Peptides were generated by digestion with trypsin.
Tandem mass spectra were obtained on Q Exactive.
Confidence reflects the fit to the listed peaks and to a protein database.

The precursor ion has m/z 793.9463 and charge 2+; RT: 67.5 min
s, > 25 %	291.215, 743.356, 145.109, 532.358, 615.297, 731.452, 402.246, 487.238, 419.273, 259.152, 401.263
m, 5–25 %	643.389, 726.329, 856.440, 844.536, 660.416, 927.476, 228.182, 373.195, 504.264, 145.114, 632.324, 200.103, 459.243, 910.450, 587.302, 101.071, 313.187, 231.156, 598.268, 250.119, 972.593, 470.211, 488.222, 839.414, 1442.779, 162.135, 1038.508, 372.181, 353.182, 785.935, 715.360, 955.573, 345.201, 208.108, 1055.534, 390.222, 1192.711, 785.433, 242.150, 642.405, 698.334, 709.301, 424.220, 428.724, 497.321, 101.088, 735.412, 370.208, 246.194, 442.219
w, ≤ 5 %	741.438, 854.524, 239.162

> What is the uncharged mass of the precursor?
Neutral mass: 1585.878 Da; formula: (m/z − 1.00728) × 2.

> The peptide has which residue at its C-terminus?
K, lysine.

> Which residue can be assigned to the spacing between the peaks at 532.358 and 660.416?
Peak-to-peak difference 128.058; matches glutamine (Q), residue mass 128.059.

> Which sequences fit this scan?
(+144.10)-NNNQQLAQLQK(+144.10) [99%]

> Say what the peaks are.
291.22 → y1
743.36 → b5
145.11 → whole tag
532.36 → y3
615.30 → b4
731.45 → y5
402.25 → y2-NH3
487.24 → b3
419.27 → y2
259.15 → b1
401.26 → y2-H2O
643.39 → y4-NH3
726.33 → b5-NH3
856.44 → b6
844.54 → y6
660.42 → y4
927.48 → b7
373.20 → b2
200.10 → internal-AQ
459.24 → a3
910.45 → b7-NH3
587.30 → a4
101.07 → Q immonium
313.19 → internal-QLA
231.16 → a1
598.27 → b4-NH3
972.59 → y7
470.21 → b3-NH3
839.41 → b6-NH3
1038.51 → b8-NH3
785.94 → precursor-NH3++ iso1
715.36 → a5
955.57 → y7-NH3
345.20 → a2
1055.53 → b8
785.43 → precursor-NH3++
242.15 → internal-QL
642.41 → y4-H2O
370.21 → internal-QQL

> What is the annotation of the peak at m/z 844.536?
For m/z 844.536, the assignment is y6: the last 6 residues (LAQLQK), charge 1+.

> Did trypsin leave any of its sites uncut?
None present.

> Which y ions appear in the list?
y1, y2, y3, y4, y5, y6 and y7.